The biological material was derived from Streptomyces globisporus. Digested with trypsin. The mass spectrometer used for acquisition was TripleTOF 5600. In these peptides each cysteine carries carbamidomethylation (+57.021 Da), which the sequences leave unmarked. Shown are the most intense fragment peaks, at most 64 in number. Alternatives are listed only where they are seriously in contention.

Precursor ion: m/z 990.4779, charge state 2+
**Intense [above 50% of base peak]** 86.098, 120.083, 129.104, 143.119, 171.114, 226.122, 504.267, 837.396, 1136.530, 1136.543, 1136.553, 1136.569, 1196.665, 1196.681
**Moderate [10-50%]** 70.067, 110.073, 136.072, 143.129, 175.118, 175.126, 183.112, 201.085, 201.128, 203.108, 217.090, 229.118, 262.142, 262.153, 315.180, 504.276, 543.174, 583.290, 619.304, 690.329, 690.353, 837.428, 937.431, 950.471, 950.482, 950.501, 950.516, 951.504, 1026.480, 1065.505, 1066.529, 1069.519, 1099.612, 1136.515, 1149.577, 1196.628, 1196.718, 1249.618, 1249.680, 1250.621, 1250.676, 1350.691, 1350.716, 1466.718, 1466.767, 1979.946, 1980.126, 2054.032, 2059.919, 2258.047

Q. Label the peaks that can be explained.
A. 86.098 is immonium L/I | 120.083 is immonium F | 143.119 is a2 | 171.114 is b2 | 175.118 is y1 | 262.153 is y2 | 504.276 is y4 | 619.304 is y5 | 690.353 is y6 | 837.396 is y7 | 950.501 is y8 | 1065.505 is y9 | 1136.553 is y10 | 1249.618 is y11 | 1250.621 is y11 isotope | 1350.691 is y12 | 1979.946 is p

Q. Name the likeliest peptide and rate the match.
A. AVEGTGDTLADLFADLESR
Estimated probability: 99%

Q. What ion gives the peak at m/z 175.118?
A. The peak at m/z 175.118 is assigned to y1, which represents the last residue (R), charge 1+.